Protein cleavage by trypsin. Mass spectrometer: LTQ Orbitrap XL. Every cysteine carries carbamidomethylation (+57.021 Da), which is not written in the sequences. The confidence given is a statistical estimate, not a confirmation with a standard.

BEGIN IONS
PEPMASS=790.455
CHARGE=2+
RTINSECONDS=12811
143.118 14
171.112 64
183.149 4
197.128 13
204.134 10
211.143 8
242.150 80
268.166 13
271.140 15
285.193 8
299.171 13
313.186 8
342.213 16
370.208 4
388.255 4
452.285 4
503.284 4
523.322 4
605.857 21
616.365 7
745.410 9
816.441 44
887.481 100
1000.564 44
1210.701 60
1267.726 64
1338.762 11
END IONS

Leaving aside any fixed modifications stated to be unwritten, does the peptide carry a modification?
No.

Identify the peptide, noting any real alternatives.
VAAAGPLLAAELDALGK
Estimated probability: 0.99

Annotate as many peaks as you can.
143.118,a2
171.112,b2
183.149,internal PL-CO
204.134,y2
211.143,internal PL
242.150,b3
268.166,internal GPL
271.140,internal AAAG
285.193,a4
313.186,b4
342.213,a5
370.208,b5
388.255,y4
503.284,y5
605.857,y12++
616.365,y6
745.410,y7
816.441,y8
887.481,y9
1000.564,y10
1210.701,y12
1267.726,y13
1338.762,y14

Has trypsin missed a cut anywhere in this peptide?
Zero missed sites.

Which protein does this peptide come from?
Phosphoglycerate kinase (pgk, Q88D64), residues 160 to 176.

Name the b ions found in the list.
b2, b3, b4 and b5.